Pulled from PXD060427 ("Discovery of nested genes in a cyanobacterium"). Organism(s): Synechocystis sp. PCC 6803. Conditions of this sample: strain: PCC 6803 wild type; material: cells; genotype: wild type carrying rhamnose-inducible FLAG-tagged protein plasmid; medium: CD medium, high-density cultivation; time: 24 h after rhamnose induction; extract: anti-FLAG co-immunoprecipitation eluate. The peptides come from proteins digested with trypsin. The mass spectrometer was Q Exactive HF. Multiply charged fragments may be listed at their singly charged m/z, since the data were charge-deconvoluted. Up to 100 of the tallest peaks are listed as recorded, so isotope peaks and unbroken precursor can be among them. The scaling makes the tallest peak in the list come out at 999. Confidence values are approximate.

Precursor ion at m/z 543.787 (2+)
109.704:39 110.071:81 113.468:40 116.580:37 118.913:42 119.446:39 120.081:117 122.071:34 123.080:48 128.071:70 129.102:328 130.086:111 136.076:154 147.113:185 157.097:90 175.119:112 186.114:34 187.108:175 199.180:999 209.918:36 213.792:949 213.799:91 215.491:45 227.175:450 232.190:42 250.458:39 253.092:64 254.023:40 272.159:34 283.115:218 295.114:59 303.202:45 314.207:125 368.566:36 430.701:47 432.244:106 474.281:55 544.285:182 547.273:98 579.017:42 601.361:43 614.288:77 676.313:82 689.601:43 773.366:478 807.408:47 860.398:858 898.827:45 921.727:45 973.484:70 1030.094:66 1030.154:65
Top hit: LLSPEDEGVK
Reliability: 0.99
Chemical formula: C47H79N11O18; Backbone bonds with an ion: 8 of 9; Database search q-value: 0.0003; Organism: Synechocystis sp.; Residues whose order the peaks leave open: G8-V9
Ions assigned: a_2 199.180, y_8 860.398, y_7 773.366, b_2 227.175, y_1-H2O 129.102, y_1 147.113, b_3 314.207, y_1-NH3 130.086, y_4 432.244, y_5 547.273, GV internal 157.097, y_6 676.313, y_9 973.484, y_8++ 430.701, y_3 303.202